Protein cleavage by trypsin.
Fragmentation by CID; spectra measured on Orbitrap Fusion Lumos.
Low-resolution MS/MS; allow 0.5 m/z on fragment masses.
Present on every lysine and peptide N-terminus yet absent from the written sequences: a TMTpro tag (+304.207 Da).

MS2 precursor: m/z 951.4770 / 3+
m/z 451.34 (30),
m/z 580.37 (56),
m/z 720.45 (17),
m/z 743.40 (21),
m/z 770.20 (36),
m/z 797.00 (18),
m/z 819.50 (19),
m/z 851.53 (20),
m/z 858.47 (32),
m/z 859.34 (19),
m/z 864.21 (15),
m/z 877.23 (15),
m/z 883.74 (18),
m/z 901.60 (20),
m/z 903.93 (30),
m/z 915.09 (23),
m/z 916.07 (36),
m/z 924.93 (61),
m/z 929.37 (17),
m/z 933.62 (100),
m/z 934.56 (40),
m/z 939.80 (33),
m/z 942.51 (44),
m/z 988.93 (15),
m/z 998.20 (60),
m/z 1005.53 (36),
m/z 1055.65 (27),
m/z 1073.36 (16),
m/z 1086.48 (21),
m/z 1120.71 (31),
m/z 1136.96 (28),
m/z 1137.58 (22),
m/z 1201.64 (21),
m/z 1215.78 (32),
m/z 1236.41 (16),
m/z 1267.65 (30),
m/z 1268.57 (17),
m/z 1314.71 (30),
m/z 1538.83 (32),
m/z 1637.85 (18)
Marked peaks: y1 = 451.34; y2 = 580.37; y3 = 743.40; y4 = 858.47; y6 = 1086.48; y7 = 1215.78; y8 = 1314.71; y13(2+) = 924.93; b7 = 1005.53; b8 = 1120.71; b9 = 1267.65; b11(2+) = 720.45; b12 = 1538.83; b12(2+) = 770.20; b13 = 1637.85; b13(2+) = 819.50; b14(2+) = 883.74; b16(2+) = 998.20; b17(2+) = 1055.65; b18(2+) = 1136.96; b19(2+) = 1201.64; b16-H2O(2+) = 988.93; y4 13C = 859.34; b9 13C = 1268.57
Leading candidate: VNDGPFADFN[Deamidated]GVVEEVDYEK
Probability: 0.90
Modified residues: deamidation on N10
Monoisotopic mass: 2851.4049 Da
Error: +1.5 ppm
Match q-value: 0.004